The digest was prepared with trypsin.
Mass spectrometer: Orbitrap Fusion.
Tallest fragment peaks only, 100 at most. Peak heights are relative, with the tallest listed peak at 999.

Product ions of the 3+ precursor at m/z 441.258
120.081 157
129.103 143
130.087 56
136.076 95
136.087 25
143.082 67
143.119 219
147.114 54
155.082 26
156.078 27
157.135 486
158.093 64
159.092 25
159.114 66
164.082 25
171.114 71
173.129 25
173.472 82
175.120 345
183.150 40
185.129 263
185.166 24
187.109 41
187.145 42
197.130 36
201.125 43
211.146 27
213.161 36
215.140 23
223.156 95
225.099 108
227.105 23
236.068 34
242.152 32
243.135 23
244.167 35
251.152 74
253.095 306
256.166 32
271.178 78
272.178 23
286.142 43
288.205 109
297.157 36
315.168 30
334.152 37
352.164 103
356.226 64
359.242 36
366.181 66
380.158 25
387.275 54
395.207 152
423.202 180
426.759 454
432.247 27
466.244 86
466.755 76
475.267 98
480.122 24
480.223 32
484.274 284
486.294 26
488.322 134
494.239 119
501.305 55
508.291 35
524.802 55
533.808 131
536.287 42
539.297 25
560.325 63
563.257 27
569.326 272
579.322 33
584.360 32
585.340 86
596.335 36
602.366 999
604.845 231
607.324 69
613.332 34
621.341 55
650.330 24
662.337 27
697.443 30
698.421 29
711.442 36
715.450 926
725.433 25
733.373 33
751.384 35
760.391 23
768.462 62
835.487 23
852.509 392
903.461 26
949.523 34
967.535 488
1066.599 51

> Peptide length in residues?
Number of residues: 12.

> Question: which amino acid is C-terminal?
Residue: arginine (R).

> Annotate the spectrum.
y1+ (175.120), y2+ (288.205), y3+ (387.275), y4+ (488.322), y5+ (602.366), y6+ (715.450), y7+ (852.509), y7++ (426.759), y8+ (967.535), y8++ (484.274), y9+ (1066.599), y9++ (533.808), y10++ (569.326), y11++ (604.845), b2+ (185.129), b3+ (256.166), b6+ (607.324), y1-NH3+ (158.093), y2-NH3+ (271.178), y5-H2O+ (584.360), y5-NH3+ (585.340), y6-H2O+ (697.443), y6-NH3+ (698.421), y7-NH3+ (835.487), y8-H2O+ (949.523), y8-H2O++ (475.267), y9-H2O++ (524.802), y10-H2O++ (560.325), y11-NH3++ (596.335), a2+ (157.135), int AA (143.082), int AV-CO (143.119), int AV (171.114), int TV-CO (173.129), int VL-CO (185.166), int TV (201.125), int VL (213.161), int HI-CO (223.156), int DH-CO (225.099), int AAV (242.152), int HI (251.152), int DH (253.095), int AVD (286.142), int NTV-H2O (297.157), int NTV (315.168), int VDH (352.164), int DHI (366.181), int AVDH (423.202), int HINT (466.244), int DHIN (480.223)

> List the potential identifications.
LAAVDHINTVLR - very high, 99%